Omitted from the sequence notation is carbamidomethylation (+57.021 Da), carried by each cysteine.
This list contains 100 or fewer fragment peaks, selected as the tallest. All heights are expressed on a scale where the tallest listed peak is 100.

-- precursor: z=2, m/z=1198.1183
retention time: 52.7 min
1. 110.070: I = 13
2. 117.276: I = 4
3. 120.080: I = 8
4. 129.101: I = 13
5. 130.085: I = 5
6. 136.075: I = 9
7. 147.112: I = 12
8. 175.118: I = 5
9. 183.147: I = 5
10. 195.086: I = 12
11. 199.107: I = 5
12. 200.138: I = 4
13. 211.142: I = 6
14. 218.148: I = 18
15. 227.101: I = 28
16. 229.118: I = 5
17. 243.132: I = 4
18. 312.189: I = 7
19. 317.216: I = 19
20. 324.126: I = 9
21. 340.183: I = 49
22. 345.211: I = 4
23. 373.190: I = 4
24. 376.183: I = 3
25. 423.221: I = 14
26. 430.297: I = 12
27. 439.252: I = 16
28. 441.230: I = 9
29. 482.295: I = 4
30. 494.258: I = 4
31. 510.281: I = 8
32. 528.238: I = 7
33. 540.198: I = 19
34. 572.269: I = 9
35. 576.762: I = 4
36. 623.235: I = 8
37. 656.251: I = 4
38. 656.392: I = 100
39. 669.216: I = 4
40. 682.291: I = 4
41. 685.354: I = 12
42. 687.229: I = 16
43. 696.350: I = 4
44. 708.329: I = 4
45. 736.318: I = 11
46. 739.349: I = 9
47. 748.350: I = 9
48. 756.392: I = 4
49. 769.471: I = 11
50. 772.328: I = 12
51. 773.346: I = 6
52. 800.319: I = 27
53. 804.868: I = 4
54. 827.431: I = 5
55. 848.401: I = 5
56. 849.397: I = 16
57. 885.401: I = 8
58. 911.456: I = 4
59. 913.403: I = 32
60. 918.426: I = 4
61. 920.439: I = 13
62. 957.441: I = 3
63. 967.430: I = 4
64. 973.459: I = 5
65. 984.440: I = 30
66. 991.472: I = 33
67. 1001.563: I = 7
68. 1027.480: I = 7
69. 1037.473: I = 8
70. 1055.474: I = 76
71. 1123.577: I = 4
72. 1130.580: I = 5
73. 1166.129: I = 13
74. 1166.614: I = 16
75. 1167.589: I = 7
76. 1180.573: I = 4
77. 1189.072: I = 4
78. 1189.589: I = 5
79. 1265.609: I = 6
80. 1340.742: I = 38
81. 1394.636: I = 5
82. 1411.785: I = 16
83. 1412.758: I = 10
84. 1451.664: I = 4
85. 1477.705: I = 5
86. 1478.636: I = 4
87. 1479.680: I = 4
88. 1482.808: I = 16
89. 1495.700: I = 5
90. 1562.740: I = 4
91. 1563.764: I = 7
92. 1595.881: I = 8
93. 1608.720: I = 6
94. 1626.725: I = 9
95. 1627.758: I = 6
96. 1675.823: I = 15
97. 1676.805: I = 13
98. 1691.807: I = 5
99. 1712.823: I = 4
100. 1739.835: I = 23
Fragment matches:
  147.112 y1
  218.148 y2
  317.216 y3
  430.297 y4
  656.392 y6
  769.471 y7
  1001.563 y9
  1340.742 y12
  1411.785 y13
  1482.808 y14
  1595.881 y15
  195.086 b2
  324.126 b3
  540.198 b5
  687.229 b6
  800.319 b7
  913.403 b8
  984.440 b9
  1055.474 b10
  576.762 b11(2+)
  1265.609 b12
  1394.636 b13
  1495.700 b14
  748.350 b14(2+)
  1626.725 b15
  1739.835 b16
  129.101 y1-H2O
  130.085 y1-NH3
  200.138 y2-H2O
  623.235 b6-CH4SO
  669.216 b6-H2O
  736.318 b7-CH4SO
  849.397 b8-CH4SO
  920.439 b9-CH4SO
  991.472 b10-CH4SO
  1037.473 b10-H2O
  1477.705 b14-H2O
  739.349 b14-H2O(2+)
  1562.740 b15-CH4SO
  1608.720 b15-H2O
  804.868 b15-H2O(2+)
  1675.823 b16-CH4SO
  772.328 a7
  885.401 a8
  1027.480 a10
  1189.589 prec-NH3(2+)
  183.147 int PI-CO
  199.107 int PE-CO
  211.142 int PI
  227.101 int PE
  243.132 int IE
  340.183 int PIE
  439.252 int PEIV
  441.230 int PIET
  572.269 int PIETM
  685.354 int PIETMI
  110.070 imm H
Best candidate: HGETDM[+15.9949]IIAAPIETMIPEIVAK
How sure: 99%
Calculated monoisotopic mass: 2394.2175 Da; Precursor error: +1.9 ppm; Bond coverage: 18 of 21; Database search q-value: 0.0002; Neutral mass: 2394.222 Da; Residues whose order the peaks leave open: H1-G2, T4-D5, P17-E18

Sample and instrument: The sample: organism: human gut metagenome; material: feces (ex vivo cultured gut microbiota). Proteins were subjected to digestion with trypsin. The peptide ions were fragmented by HCD; the mass spectrometer was Orbitrap Exploris 480.